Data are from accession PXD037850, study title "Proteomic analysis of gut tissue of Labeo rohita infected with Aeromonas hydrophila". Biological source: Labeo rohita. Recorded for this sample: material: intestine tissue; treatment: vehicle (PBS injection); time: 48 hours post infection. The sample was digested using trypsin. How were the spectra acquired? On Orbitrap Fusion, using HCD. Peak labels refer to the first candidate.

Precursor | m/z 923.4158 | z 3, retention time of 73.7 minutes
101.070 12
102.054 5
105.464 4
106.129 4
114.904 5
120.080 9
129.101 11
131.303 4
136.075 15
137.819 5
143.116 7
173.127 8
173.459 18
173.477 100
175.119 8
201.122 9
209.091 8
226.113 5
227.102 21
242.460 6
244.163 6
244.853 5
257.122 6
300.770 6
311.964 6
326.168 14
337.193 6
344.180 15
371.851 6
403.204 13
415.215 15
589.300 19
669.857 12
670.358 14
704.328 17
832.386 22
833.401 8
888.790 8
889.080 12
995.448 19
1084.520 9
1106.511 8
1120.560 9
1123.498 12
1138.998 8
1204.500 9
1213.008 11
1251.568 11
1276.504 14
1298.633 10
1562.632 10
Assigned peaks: 101.070 imm. Q, 102.054 imm. E, 136.075 imm. Y, 175.119 y1, 227.102 b2-H2O, 326.168 b3-H2O, 344.180 b3, 403.204 y3, 415.215 b4, 589.300 y5, 704.328 y6, 832.386 y7, 995.448 y8, 1123.498 y9, 1204.500 y20-NH3^2, 1213.008 y20^2, 1251.568 y10, 1276.504 b11
Best candidate: [Acetyl]-TTVAAEYDHMDIQQQYQDSVNNR, 0.99
Molecular formula: C115H174N34O44S; Calculated mass: 2767.2144 Da; Precursor mass error: +4.0 ppm; Matched intensity: 42%; Bonds covered: 11 of 22; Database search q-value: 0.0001; Organism: Labeo rohita; Precursor neutral mass: 2767.226 Da; Order taken from the database: T1-V3, A5-D11, I12-Q13, S19-V20